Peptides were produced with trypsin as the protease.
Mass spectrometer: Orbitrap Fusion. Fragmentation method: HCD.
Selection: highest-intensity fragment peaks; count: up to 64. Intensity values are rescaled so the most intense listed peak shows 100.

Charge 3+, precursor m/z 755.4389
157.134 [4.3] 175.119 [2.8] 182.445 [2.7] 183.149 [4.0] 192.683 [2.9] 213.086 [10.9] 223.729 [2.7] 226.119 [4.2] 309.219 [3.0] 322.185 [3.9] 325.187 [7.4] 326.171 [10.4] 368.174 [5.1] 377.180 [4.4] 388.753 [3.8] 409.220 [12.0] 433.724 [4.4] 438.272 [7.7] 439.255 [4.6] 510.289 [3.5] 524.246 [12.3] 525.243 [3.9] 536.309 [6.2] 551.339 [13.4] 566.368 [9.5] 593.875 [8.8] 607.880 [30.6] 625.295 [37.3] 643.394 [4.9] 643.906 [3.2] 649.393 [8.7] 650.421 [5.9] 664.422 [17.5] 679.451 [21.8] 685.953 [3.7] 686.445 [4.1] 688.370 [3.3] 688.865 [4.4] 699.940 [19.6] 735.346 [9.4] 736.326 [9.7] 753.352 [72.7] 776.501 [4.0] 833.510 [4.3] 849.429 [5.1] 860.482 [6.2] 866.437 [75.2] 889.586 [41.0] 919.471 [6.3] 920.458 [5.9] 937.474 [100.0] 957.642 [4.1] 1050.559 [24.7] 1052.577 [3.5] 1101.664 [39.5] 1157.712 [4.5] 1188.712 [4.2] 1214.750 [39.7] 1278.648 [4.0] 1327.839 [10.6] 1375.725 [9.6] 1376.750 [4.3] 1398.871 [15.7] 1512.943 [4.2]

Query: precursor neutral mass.
The neutral mass is 2263.295 Da, from (m/z − 1.00728) × 3.

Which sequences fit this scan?
KLPQVLPLPDLIAIQTDSFR (99%)

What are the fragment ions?
175.119 (y1); 213.086 (PD internal); 226.119 (PQ internal); 322.185 (y2); 325.187 (PQV internal); 326.171 (LPD internal); 368.174 (y6-H2O++); 377.180 (y6++); 388.753 (b7++); 409.220 (y3); 433.724 (y7++); 438.272 (LPQV internal); 439.255 (LPDL internal); 510.289 (PDLIA internal); 524.246 (y4); 536.309 (PLPDL internal); 551.339 (b10++); 566.368 (b5); 607.880 (b11++); 625.295 (y5); 649.393 (PLPDLI internal); 664.422 (b12++); 679.451 (b6); 688.370 (y12++); 699.940 (b13++); 735.346 (y6-H2O); 736.326 (y6-NH3); 753.352 (y6); 776.501 (b7); 866.437 (y7); 889.586 (b8); 919.471 (y8-H2O); 937.474 (y8); 1050.559 (y9); 1101.664 (b10); 1214.750 (b11); 1327.839 (b12); 1375.725 (y12); 1398.871 (b13)

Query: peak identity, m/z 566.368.
Peak at m/z 566.368, assigned b5: the first 5 residues (KLPQV), charge 1+.

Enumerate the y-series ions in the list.
y1, y2, y3, y4, y5, y6, y7, y8, y9 and y12.

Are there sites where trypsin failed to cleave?
Number missed: 1, directly after K1.

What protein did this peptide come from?
DNA-directed RNA polymerase subunit beta (rpoB, A0A0D8FWV3), residues 15 to 34.